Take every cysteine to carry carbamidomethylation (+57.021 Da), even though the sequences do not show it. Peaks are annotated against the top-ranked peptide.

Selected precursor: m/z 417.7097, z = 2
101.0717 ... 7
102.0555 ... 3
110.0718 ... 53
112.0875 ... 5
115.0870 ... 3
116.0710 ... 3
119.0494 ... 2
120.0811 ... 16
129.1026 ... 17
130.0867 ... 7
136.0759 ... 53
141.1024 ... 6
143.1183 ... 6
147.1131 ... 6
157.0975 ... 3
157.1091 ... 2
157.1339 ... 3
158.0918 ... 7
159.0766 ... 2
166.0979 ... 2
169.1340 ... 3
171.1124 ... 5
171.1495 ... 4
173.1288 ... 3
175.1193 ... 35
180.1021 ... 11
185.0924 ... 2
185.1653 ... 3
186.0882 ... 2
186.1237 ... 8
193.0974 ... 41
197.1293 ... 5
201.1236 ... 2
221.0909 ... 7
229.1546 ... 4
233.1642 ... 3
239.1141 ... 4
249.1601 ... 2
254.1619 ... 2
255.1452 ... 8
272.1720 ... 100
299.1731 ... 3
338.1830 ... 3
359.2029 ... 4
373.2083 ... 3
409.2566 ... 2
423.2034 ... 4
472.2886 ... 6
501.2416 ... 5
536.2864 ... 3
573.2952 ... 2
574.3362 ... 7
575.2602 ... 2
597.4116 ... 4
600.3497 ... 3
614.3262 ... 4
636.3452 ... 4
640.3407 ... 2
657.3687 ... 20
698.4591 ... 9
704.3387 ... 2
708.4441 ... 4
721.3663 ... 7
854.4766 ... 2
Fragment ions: 175.1193 = y1, 272.1720 = y2, 501.2416 = y4, 614.3262 = y5, 221.0909 = b2, 157.1091 = y1-H2O, 158.0918 = y1-NH3, 254.1619 = y2-H2O, 255.1452 = y2-NH3, 193.0974 = a2, 112.0875 = imm R-NH3, 136.0759 = imm Y
Possible identities:
#1 GYINDPR, 0.95
PTMs: none; Chemical formula: C36H55N11O12; Mass error: +2.0 ppm; Explained intensity: 47%; Bond coverage: 4 of 6; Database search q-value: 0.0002; Protein match: Phospho-2-dehydro-3-deoxyheptonate aldolase (L490_2226, A0ABR4RFE9); Location: 126-132; Measured neutral mass: 833.405 Da

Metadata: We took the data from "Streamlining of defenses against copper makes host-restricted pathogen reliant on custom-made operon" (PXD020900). The sample originates from Bordetella bronchiseptica. Sample conditions: material: cells; medium: Stainer-Scholte medium. For digestion, trypsin was used. Recorded on Q Exactive.